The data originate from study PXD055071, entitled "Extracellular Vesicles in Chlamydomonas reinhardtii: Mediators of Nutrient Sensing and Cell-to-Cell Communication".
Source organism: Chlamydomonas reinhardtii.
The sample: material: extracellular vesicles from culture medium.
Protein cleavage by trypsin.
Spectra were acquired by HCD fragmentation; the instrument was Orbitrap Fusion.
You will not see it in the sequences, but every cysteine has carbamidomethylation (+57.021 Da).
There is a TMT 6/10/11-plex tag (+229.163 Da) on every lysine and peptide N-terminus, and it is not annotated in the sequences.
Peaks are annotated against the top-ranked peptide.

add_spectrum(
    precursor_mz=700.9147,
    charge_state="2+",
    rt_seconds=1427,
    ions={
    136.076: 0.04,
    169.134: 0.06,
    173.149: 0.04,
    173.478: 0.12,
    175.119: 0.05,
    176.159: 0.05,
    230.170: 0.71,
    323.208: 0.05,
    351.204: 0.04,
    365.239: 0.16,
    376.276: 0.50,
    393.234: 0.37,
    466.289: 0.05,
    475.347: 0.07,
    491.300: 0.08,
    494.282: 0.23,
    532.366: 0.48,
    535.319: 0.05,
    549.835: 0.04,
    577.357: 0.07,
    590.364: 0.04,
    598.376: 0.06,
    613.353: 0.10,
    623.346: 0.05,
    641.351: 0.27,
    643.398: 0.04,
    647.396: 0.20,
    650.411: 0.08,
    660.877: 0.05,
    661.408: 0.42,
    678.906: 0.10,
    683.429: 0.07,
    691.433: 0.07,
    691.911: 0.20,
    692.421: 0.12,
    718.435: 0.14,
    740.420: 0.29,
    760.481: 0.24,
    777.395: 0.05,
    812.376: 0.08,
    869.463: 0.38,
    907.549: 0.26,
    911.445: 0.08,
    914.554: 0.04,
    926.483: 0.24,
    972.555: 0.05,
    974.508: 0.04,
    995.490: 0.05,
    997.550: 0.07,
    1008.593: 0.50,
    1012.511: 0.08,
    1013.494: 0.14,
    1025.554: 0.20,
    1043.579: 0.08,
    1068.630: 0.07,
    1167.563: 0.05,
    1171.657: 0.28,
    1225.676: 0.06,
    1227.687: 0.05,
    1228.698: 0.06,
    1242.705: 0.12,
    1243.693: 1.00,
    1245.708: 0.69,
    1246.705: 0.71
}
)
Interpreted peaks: y1 +K (376.28), y2 +V (475.35), y3 +G (532.37), y4 +E (661.41), y5 +V (760.48), y6 +F (907.55), y7 +T (1008.59), b1 +Y (393.23), b2 +T (494.28), b3 +F (641.35), b4 +V (740.42), b5 +E (869.46), b6 +G (926.48), b7 +V (1025.55), y4-H2O (643.40), b3-H2O (623.35), a1 (365.24), a2 (466.29), a3 (613.35), precursor-H2O²⁺ (691.91), Imm-Y (136.08), whole tag (230.17)
Peptide: YTFVEGVK
Reliability: 99%
PTMs: only the fixed ones
Formula: C61[13C]8H107N11[15N]2O17
Calculated monoisotopic mass: 1399.8117 Da
Explained intensity: 52%
Backbone bonds with an ion: 7 of 7
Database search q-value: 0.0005
Protein's organism: Chlamydomonas reinhardtii
Residues whose order the peaks leave open: none